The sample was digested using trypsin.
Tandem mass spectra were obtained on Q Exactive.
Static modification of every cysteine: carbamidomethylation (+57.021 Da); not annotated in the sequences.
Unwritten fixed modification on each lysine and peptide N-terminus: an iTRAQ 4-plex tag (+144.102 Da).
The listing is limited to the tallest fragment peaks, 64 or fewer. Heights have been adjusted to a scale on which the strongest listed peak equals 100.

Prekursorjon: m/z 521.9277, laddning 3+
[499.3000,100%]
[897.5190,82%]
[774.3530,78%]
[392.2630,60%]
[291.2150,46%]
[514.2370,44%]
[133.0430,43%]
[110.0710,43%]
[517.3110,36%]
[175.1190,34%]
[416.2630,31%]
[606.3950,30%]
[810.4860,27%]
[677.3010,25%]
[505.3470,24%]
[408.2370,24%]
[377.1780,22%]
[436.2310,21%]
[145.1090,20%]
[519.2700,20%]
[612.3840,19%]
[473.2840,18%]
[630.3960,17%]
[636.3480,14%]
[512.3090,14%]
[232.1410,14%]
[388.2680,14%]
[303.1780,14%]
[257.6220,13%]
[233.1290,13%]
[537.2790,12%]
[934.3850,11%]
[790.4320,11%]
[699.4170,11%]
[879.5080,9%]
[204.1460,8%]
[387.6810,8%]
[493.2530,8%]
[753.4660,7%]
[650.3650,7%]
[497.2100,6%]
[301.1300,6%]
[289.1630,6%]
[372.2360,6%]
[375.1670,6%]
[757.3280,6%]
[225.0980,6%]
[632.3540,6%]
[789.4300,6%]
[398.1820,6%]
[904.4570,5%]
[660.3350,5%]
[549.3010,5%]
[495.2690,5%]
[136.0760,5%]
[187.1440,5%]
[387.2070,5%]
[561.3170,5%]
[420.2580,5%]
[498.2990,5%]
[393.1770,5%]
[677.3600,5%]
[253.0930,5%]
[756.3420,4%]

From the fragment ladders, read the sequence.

Charge 3+ and m/z 521.9277 put the neutral mass of the precursor at 1562.761 Da.

Beginning at water plus a proton (19.018), read the y ions from the C-terminus:
y1 175.1190: +156.1012 = R
y3 377.1780: +202.0590 = a mass that would fit A + M, or D + S
y4 514.2370: +137.0590 = H
y5 677.3010: +163.0640 = Y
y6 774.3530: +97.0520 = P
y7 934.3850: +160.0320 = C(+57.02)
Subtract the last y ion from the whole peptide (MH+): 629.38 = a gap, left open

Here is the b series, read from the N-terminus and starting from a proton (1.007):
b2 303.1780: +302.1707 = a mass that would fit A + S, or G + T, after taking off the terminal +144.10
b3 416.2630: +113.0850 = L/I
b4 517.3110: +101.0480 = T
b5 630.3960: +113.0850 = L/I
b6 790.4320: +160.0360 = C(+57.02)

Result: (302.1707 Da)LTLCPYH(202.0590 Da)R, incomplete where a mass is shown. Read L as L or I.

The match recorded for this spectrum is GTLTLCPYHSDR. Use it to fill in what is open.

Gap 302.1707 -> [+144.1021]-GT (302.171)
Gap 202.0590 -> SD (202.059)
Calculated mass 1562.763 Da; observed 1562.761 Da.

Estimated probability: 99%
Explained peaks:
m/z 175.1190: y1
m/z 377.1780: y3
m/z 514.2370: y4
m/z 257.6220: y4++
m/z 677.3010: y5
m/z 774.3530: y6
m/z 387.6810: y6++
m/z 934.3850: y7
m/z 303.1780: b2
m/z 416.2630: b3
m/z 517.3110: b4
m/z 630.3960: b5
m/z 790.4320: b6
m/z 497.2100: y4-NH3
m/z 756.3420: y6-H2O
m/z 757.3280: y6-NH3
m/z 499.3000: b4-H2O
m/z 612.3840: b5-H2O
m/z 388.2680: a3
m/z 225.0980: internal HS
m/z 301.1300: internal YH
m/z 375.1670: internal TLC
m/z 398.1820: internal PYH
m/z 110.0710: immonium H
m/z 133.0430: immonium C(cam)
m/z 136.0760: immonium Y
m/z 145.1090: whole tag